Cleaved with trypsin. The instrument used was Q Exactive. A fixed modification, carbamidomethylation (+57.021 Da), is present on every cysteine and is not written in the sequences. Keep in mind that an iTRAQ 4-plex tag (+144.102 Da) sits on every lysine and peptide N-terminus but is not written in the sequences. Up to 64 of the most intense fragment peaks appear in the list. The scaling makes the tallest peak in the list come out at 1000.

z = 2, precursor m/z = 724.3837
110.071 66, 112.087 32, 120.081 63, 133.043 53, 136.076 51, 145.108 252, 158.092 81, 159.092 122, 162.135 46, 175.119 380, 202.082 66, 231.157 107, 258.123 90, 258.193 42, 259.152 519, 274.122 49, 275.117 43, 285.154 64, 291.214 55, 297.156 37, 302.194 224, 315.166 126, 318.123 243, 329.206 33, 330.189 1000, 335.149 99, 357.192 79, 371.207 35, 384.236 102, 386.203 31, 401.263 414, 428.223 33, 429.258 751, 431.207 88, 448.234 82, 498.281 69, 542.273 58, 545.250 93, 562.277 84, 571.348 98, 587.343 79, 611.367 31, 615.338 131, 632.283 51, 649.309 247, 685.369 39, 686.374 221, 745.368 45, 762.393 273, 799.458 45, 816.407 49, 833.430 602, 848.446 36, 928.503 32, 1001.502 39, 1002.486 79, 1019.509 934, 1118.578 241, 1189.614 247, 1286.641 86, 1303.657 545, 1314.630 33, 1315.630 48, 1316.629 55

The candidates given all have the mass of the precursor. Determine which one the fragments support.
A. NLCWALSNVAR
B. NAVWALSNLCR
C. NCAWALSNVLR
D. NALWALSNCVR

NAVWALSNLCR, labeled B.

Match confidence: very high
Ions assigned:
imm(R-NH3) 112.087
imm(C(cam)) 133.043
tag ion 145.108
y1-NH3 158.092
imm(W) 159.092
y1 175.119
SN internal 202.082
a1 231.157
WA internal 258.123
b1 259.152
LC internal 274.122
LSN-H2O internal 297.156
a2 302.194
LSN internal 315.166
y2-NH3 318.123
b2 330.189
y2 335.149
AVW internal 357.192
WAL internal 371.207
ALSN internal 386.203
a3 401.263
b3 429.258
y3-NH3 431.207
y3 448.234
y4-NH3 545.250
y4 562.277
a4 587.343
b4 615.338
y5-NH3 632.283
y5 649.309
b5 686.374
y6-NH3 745.368
y6 762.393
b6 799.458
y7-NH3 816.407
y7 833.430
y8-H2O 1001.502
y8-NH3 1002.486
y8 1019.509
y9 1118.578
y10 1189.614